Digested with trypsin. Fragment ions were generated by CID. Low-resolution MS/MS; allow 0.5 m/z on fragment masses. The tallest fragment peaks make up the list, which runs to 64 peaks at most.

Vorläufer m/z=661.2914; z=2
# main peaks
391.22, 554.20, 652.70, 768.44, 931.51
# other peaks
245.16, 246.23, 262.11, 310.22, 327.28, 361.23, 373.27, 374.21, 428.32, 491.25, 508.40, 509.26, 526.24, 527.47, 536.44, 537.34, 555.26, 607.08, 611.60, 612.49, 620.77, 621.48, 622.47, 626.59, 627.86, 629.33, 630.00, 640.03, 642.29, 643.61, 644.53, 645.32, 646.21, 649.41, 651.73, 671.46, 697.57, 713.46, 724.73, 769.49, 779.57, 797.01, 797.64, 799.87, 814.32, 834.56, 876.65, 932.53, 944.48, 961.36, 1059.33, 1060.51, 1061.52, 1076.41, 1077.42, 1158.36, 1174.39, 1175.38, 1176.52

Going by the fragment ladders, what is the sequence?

Neutral precursor mass: 1320.568 Da, from m/z 661.2914 at charge 2+.

With water plus a proton (19.018) as the starting point, the y ladder from the C-terminus reads:
y2 246.23: +227.21 = a gap that fits A + R, or K/Q + V, or L/I + N (order open)
y3 361.23: +115.00 = D
y4 508.40: +147.17 = F
y5 671.46: +163.06 = Y
y6 768.44: +96.98 = P
y7 931.51: +163.07 = Y
y8 1060.51: +129.00 = E
From the end of the y ladder to the whole peptide (MH+): 261.07 = a gap that fits F + N, or M(+15.99) + N (order open)

Stepping through the b ions from the N-terminus, beginning from a proton (1.007):
b2 262.11: +261.10 = a gap that fits F + N, or M(+15.99) + N (order open)
b3 391.22: +129.11 = E
b4 554.20: +162.98 = Y
b6 814.32: +260.12 = a gap that fits E + M, or F + L/I, or L/I + M(+15.99), or P + Y (order open)
b7 961.36: +147.04 = F
b8 1076.41: +115.05 = D
Remainder from the last b ion to MH+ minus water: 227.15 = a gap that fits A + R, or K/Q + V, or L/I + N (order open)

That gives [261.10]EYPYFD[227.21]; these steps do not settle the rest.

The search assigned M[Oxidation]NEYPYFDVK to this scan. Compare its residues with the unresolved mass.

The gap of 261.10 is M[Oxidation]N, calculated 261.078.
The gap of 227.21 is VK, calculated 227.163.
Total: 1320.570 Da calculated, 1320.568 Da from the precursor.

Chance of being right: 0.99
Fragment ions: y2 at 246.23; y3 at 361.23; y4 at 508.40; y5 at 671.46; y6 at 768.44; y7 at 931.51; y8 at 1060.51; b2 at 262.11; b3 at 391.22; b4 at 554.20; b6 at 814.32; b7 at 961.36; b8 at 1076.41; y4-NH3 at 491.25; b2-NH3 at 245.16; b3-H2O at 373.27; b3-NH3 at 374.21; b8-NH3 at 1059.33; a4 at 526.24; p-H2O++ at 652.70; b4 13C at 555.26; y6 13C at 769.49; y7 13C at 932.53; y8 13C at 1061.52; b8 13C at 1077.42